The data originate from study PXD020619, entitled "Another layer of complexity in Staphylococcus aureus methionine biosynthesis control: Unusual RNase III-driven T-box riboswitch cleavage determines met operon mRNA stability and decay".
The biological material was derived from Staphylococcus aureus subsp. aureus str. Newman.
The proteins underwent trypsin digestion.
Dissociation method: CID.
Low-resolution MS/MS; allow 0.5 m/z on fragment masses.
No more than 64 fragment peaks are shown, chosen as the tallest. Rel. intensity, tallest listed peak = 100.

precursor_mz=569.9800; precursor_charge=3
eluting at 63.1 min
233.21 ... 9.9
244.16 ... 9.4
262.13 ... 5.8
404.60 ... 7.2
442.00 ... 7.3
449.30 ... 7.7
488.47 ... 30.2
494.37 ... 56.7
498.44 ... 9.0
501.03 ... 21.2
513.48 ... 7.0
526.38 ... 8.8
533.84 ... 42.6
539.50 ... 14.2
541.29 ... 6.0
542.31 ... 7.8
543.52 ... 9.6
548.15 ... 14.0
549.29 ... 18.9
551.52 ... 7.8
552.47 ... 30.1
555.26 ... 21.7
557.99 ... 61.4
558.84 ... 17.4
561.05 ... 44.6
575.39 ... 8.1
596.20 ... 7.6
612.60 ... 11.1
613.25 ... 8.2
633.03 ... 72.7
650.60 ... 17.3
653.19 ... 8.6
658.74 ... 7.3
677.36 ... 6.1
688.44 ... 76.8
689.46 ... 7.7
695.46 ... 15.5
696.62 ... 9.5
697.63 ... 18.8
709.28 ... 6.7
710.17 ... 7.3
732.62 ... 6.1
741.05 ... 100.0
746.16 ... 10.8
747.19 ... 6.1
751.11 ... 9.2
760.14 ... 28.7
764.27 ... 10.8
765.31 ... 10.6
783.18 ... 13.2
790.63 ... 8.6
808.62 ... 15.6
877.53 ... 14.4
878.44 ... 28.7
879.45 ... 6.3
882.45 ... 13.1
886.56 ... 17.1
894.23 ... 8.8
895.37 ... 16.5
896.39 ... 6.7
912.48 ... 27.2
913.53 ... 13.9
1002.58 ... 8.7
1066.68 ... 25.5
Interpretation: QVSEDGGQVLFVGTK[+8.0142]K[+8.0142]
P(correct): 0.99
Calculated monoisotopic mass: 1706.9174 Da; Precursor error: +0.5 ppm; Share of listed intensity explained: 38%; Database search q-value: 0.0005; Protein: Small ribosomal subunit protein uS2 (rpsB, A6QGF6); Position in protein: 59-74; Taxon: Staphylococcus aureus; Measured neutral mass: 1706.918 Da; Residues the ladder does not order: G6-V9
Interpreted peaks:
mz,ion
449.30,y_4+
548.15,y_5+
695.46,y_6+
808.62,y_7+
575.39,y_11++
633.03,y_12++
697.63,y_13++
741.05,y_14++
494.37,y_14+++
790.63,y_15++
658.74,b_13++
709.28,b_14++
677.36,y_6-H2O+
688.44,y_13-H2O++
541.29,b_5-H2O+
542.31,b_5-NH3+
882.45,b_9-H2O+
498.44,b_10-H2O++